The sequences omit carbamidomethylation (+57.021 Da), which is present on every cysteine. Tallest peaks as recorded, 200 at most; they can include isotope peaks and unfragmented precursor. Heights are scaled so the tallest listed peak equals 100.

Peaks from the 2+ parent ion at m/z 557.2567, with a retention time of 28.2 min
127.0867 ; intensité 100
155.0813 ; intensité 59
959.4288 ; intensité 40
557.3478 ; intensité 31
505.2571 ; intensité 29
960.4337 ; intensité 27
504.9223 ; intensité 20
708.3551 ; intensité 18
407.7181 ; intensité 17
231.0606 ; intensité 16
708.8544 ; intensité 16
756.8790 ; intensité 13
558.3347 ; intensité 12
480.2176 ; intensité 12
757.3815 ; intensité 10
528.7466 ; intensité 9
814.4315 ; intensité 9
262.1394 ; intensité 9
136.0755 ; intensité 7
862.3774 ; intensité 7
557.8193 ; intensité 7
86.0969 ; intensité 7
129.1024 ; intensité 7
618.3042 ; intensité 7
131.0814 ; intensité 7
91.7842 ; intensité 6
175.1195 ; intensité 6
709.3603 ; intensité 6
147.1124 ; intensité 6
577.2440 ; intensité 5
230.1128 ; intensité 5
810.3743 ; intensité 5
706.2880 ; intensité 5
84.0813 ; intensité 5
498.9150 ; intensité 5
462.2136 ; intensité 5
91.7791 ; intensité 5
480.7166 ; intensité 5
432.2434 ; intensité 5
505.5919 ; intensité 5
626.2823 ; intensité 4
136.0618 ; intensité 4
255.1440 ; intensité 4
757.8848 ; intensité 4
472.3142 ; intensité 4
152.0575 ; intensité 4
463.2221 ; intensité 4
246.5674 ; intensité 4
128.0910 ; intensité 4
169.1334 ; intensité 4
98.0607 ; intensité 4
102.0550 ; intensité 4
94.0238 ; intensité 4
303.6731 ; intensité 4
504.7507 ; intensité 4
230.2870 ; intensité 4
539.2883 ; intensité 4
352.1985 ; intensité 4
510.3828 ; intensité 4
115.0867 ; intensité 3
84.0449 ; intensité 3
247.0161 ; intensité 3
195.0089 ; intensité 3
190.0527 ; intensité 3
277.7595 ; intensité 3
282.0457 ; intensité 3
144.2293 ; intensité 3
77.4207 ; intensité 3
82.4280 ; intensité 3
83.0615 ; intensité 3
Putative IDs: {"GPPGVEDAEDK": "high, 99%"}
Calculated mass: 1112.4986 Da
Share of listed intensity explained: 45%
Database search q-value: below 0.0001
From protein: Collectrin (Cltrn, Q9ESG4)
Organism: Mus musculus
Order not fixed by the main ion series: G4-V5, A8-E9
Assignments: 84.04: immonium E-18, 84.08: immonium K-17, 102.06: immonium E, 127.09: a2, 128.09: a2 M+1, 129.10: y1-18, 147.11: y1, 155.08: b2, 262.14: y2, 462.21: y4, 480.22: y9^2, 480.72: y9^2 M+1, 528.75: y10^2, 577.24: y5, 706.29: y6, 862.38: y8, 959.43: y9, 960.43: y9 M+1

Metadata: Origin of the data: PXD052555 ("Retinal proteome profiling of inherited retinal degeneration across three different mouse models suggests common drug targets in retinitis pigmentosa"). Sample species: Mus musculus. Conditions of this sample: material: retina; genotype: Pde6b rd10 homozygous; health: retinitis pigmentosa model; time: postnatal day 38; setting: dark rearing to postnatal day 28, then cyclic light rearing for 9 days; sex: female. Proteins were proteolysed with trypsin. The measurements used Q Exactive as the mass spectrometer and HCD for fragmentation.